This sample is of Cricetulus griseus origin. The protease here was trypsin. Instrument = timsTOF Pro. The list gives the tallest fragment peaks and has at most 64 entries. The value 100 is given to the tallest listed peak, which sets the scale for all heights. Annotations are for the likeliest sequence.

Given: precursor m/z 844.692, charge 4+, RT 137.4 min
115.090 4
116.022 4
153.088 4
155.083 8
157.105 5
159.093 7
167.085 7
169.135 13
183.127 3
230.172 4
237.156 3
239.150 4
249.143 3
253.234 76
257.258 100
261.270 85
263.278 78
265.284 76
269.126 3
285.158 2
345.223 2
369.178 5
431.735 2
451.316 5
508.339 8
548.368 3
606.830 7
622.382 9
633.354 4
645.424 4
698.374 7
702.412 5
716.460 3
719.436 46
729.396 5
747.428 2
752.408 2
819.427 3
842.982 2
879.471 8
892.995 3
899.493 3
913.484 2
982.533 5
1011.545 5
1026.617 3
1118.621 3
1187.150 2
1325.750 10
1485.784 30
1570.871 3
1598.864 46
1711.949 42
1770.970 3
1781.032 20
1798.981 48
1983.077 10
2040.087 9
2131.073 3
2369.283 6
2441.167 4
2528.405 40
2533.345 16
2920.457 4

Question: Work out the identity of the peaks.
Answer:
mz,ion
451.32,y1
508.34,y2
622.38,y3
719.44,y4
879.47,y5
606.83,b4²⁺
1325.75,b5
1485.78,b6
1598.86,b7
1711.95,b8
1798.98,b9
1983.08,b11
2040.09,b12
1118.62,b14²⁺
702.41,y4-NH3
1011.55,b12-H2O²⁺
1570.87,a7
269.13,PNG internal
159.09,imm(W)

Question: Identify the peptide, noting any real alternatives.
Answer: [TMTpro]-K[TMTpro]C[Carbamidomethyl]EWLC[Carbamidomethyl]LLSPSGPVC[Carbamidomethyl]TC[Carbamidomethyl]PNGK[TMTpro]
Probability: 99%
Lower-ranked matches: n/a